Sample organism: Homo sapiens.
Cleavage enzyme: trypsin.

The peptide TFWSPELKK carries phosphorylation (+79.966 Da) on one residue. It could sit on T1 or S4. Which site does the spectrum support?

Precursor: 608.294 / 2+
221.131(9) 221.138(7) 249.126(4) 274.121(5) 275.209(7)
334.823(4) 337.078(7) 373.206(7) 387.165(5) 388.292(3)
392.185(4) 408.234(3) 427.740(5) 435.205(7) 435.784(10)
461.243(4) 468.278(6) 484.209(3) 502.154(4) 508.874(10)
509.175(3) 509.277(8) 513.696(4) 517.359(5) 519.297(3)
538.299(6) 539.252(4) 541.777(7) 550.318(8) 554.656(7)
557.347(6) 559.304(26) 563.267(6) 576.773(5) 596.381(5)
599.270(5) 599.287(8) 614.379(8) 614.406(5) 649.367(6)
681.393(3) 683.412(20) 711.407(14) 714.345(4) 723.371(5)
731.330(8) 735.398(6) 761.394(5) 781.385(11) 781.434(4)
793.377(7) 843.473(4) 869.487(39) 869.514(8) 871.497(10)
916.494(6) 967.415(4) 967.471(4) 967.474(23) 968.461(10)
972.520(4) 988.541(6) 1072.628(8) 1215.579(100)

Fits S4, not T1: b3 at 435.205, y6 at 781.385 and y7 at 967.471. So it is S4: TFWS[Phospho]PELKK.

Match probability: 99%
Peak annotations:
- a2, 221.131
- b2, 249.126
- y2, 275.209
- y3, 388.292
- b3, 435.205
- parent-H3PO4²⁺, 559.304
- y5-H2O, 596.381
- parent-H2O²⁺, 599.287
- y5, 614.379
- y6-H3PO4, 683.412
- y6, 781.385
- y7-H3PO4, 869.487
- y7, 967.471
- parent, 1215.579